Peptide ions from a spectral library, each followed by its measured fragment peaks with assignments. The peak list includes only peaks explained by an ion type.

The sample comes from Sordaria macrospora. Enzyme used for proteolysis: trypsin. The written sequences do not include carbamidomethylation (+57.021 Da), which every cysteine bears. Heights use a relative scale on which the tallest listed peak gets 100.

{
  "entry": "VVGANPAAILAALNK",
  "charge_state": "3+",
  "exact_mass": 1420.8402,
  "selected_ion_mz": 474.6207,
  "mass": [129.103,171.149,185.128,199.144,212.102,243.109,256.165,261.156,369.250,374.239,441.245,445.277,516.314,629.399,680.369,742.477,813.512],
  "I": [29.5,83.7,19.4,19.8,10.6,15.9,25.1,47.8,14.3,36.0,100.0,48.5,97.2,86.9,27.4,28.5,87.3],
  "assignment": ["y1-H2O","a2","int AI","b2","int NP","int GAN","b3","y2","int AAIL","y3","b5","y4","y5","y6","b8","y7","y8"]
}
How sure: 99%

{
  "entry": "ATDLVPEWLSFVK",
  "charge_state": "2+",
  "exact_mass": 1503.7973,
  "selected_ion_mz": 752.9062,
  "mass": [120.081,129.102,130.086,145.098,147.113,155.082,159.092,173.092,185.165,201.124,213.158,217.082,227.102,229.119,246.182,270.108,288.118,328.187,330.166,373.208,383.188,393.251,401.202,413.180,429.236,472.275,480.279,482.261,500.272,503.270,526.265,593.365,760.361,779.447,908.481,987.520,1005.536,1104.611,1332.720],
  "I": [4.9,2.7,1.1,2.6,1.6,4.2,2.6,2.3,2.7,4.4,5.5,1.6,4.2,5.9,1.2,15.9,33.1,3.1,5.0,16.0,1.3,1.1,22.6,7.2,1.6,6.9,8.4,3.3,5.3,1.4,3.9,4.3,5.6,8.7,1.8,3.8,100.0,10.4,2.0],
  "assignment": ["Imm-F","y1-H2O","y1-NH3","a2","y1","b2-H2O","Imm-W","b2","int LV-CO","int LS","int LV","int TD","int PE","int DL","y2","b3-H2O","b3","int DLV","int TDL","a4","b4-H2O","y3","b4","int PEW","int TDLV","a5","y4","b5-H2O","b5","y8(2+)","int PEWL","y5","int PEWLSF","y6","y7","y8-H2O","y8","y9","y11"]
}
How sure: 99%